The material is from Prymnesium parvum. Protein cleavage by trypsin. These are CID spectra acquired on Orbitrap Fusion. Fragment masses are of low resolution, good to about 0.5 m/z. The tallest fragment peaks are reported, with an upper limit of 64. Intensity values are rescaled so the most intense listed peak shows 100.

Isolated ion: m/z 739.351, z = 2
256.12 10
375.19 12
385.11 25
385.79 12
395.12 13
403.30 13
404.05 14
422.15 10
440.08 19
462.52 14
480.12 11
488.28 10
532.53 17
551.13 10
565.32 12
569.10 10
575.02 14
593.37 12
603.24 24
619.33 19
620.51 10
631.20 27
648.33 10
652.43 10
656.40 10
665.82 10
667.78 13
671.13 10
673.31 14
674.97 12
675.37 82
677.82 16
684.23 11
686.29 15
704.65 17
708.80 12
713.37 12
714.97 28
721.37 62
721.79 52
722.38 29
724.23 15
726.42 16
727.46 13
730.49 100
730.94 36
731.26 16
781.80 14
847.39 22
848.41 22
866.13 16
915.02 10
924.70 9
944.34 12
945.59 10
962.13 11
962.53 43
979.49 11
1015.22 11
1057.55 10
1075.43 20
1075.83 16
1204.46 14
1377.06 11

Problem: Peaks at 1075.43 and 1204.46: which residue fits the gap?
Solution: Taking the difference yields 129.03, in agreement with glutamate (E), residue mass 129.04.

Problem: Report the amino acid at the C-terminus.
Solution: K, lysine.

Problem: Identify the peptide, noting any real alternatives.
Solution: SSVEIDIDDNDKK
Confidence: 0.99

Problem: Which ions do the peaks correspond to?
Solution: {"256.12": "b_3-H2O", "375.19": "a_4", "385.11": "b_4-H2O", "403.30": "b_4", "488.28": "a_5", "619.33": "y_5", "620.51": "y_5 isotope", "631.20": "b_6", "652.43": "y_11^2+", "726.42": "b_7-H2O", "730.49": "precursor-H2O^2+", "847.39": "y_7", "962.53": "y_8", "1057.55": "y_9-H2O", "1075.43": "y_9", "1204.46": "y_10"}